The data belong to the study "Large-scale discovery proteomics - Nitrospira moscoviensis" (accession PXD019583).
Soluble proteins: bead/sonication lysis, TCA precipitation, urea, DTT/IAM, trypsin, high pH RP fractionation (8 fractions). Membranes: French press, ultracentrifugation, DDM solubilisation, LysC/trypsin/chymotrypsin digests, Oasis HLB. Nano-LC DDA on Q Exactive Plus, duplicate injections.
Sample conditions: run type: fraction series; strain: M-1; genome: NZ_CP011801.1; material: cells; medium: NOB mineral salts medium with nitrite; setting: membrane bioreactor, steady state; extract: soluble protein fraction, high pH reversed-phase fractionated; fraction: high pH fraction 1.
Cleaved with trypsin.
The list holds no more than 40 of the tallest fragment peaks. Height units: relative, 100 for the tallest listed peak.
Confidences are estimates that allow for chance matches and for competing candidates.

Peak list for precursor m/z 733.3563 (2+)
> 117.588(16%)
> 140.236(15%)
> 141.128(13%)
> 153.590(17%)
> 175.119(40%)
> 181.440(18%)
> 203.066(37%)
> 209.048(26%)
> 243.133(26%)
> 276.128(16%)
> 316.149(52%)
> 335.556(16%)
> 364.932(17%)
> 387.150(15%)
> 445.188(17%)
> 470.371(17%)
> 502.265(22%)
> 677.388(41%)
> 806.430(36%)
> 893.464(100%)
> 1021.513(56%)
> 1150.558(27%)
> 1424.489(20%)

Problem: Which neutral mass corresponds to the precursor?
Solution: Subtract 1.00728 from the m/z and multiply the result by 2: 1464.698 Da.

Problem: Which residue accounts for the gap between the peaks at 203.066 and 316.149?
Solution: A residue mass of 113.084, that of leucine or isoleucine (L/I), matches the observed gap of 113.083.

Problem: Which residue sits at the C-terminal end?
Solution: R = arginine.

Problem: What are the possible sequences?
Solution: SDLEQSESTVSKR
Assignment confidence: high, 99%

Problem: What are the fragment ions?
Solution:
175.12	y1
203.07	b2
243.13	internal LE
316.15	b3
445.19	b4
502.27	y9-18^2+
677.39	y6
806.43	y7
893.46	y8
1021.51	y9
1150.56	y10

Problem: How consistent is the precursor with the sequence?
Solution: That is an error of -5.2 ppm, since the calculated m/z is 733.3601.

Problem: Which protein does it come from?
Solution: Sigma-54 dependent transcriptional regulator (NITMOv2_0015, A0A0K2G6I8), residues 308 to 320.

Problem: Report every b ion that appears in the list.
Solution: b2, b3 and b4.

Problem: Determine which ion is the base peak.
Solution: m/z 893.464 is labelled y8, which refers to the last 8 residues (SESTVSKR), charge 1+.